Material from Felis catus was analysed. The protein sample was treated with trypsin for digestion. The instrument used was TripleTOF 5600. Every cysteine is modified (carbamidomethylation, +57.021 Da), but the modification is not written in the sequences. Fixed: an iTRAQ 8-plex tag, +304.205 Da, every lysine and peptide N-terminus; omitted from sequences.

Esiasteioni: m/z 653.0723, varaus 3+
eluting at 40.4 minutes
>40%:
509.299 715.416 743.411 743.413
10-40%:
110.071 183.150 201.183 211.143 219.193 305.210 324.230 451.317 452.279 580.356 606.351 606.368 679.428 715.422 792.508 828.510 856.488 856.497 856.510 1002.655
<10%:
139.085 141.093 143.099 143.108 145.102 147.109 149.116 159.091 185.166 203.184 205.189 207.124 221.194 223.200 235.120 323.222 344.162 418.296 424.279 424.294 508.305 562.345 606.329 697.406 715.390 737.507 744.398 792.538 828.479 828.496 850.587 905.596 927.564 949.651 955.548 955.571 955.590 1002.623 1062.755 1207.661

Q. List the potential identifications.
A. {"FGPHLVPILVEK": 0.99}

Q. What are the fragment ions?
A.
451.317  y1+
580.356  y2+
679.428  y3+
792.508  y4+
905.596  y5+
1002.655  y6+
452.279  b1+
509.299  b2+
606.351  b3+
743.413  b4+
856.497  b5+
955.571  b6+
562.345  y2-H2O+
424.279  a1+
715.416  a4+
828.496  a5+
927.564  a6+
183.150  int(PI-CO)
207.124  int(PH-CO)
211.143  int(PI)
235.120  int(PH)
324.230  int(PIL)
110.071  Imm-H
305.210  whole tag